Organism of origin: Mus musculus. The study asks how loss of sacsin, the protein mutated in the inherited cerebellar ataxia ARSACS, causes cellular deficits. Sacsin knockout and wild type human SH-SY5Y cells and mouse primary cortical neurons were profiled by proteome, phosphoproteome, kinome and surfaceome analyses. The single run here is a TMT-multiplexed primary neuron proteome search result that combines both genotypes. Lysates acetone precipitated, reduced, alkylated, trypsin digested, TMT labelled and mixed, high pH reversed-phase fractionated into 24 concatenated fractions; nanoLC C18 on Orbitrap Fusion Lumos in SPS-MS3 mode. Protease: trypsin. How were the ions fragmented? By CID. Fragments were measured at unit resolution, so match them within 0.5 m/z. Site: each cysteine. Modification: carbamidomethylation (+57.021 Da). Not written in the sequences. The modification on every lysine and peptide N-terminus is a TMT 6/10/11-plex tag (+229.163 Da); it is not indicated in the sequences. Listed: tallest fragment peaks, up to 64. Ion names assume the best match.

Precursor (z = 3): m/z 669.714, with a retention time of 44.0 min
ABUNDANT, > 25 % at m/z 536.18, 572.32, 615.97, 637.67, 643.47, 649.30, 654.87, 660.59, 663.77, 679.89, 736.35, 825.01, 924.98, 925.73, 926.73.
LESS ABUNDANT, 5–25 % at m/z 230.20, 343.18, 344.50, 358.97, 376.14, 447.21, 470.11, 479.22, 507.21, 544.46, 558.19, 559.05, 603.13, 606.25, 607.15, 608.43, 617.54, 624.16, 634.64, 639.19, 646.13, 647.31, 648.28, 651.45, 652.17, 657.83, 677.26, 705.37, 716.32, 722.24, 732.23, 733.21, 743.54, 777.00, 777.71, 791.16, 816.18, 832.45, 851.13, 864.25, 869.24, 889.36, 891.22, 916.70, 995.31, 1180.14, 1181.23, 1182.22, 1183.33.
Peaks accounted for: 376.14 is y1 +K | 536.18 is y2 +C | 649.30 is y3 +I | 864.25 is y5 +SQ | 646.13 is y9 2+ | 825.01 is y10 2+ +K | 716.32 is b2 +EK | 479.22 is b5 2+ +PSG | 572.32 is b6 2+ +W | 615.97 is b7 2+ +S | 679.89 is b8 2+ +Q | 736.35 is b9 2+ +I | 358.97 is b1 or b2 2+ | 663.77 is parent-H2O 3+
Top hit: EKPSGWSQICK
Certainty: 0.99
Molecular formula: C81[13C]12H150N19[15N]3O24S
Bond coverage: 8 of 10
Source protein: Integrator complex subunit 2 (Ints2, Q80UK8)
Protein positions: 1149-1159
Taxon: Mus musculus
Measured neutral mass: 2006.120 Da